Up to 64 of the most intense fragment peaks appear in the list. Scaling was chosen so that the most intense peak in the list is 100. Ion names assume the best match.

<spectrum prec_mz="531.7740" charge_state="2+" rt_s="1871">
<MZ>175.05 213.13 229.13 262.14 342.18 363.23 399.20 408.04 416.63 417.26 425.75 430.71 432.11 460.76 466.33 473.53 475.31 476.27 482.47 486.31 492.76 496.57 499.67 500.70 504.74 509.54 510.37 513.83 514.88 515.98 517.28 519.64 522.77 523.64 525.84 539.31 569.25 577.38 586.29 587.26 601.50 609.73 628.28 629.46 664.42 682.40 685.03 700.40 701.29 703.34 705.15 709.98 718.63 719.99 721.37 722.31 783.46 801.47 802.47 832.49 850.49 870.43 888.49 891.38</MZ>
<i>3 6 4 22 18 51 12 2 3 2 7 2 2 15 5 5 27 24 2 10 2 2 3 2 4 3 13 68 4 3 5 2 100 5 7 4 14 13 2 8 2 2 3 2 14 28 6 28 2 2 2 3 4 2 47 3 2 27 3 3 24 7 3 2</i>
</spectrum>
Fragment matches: y1 (175.05), b2 (213.13), y2 (262.14), b3 (342.18), y3 (363.23), b4 (399.20), y8++ (425.75), y9++ (475.31), y4 (476.27), b5 (486.31), prec-H2O++ (522.77), b6-H2O (569.25), y5 (577.38), b6 (587.26), y6 (664.42), b7-H2O (682.40), b7 (700.40), b7 M+1 (701.29), y7 (721.37), y7 M+1 (722.31), b8-H2O (783.46), b8 (801.47), b8 M+1 (802.47), y8-H2O (832.49), y8 (850.49), b9-H2O (870.43), b9 (888.49)
Candidates, best first:
1. (ac)-AVEGSTITSR, confident
PTMs: acetylation on the N-terminus | Matched intensity: 72% | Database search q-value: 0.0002 | Protein: Mitogen-activated protein kinase-binding protein 1 (MAPKBP1, O60336) | Measured neutral mass: 1061.533 Da

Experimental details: This one is from Homo sapiens. Enzyme used for proteolysis: trypsin. Measured on Orbitrap Fusion Lumos (CID). Fragment tolerance: 0.5 m/z.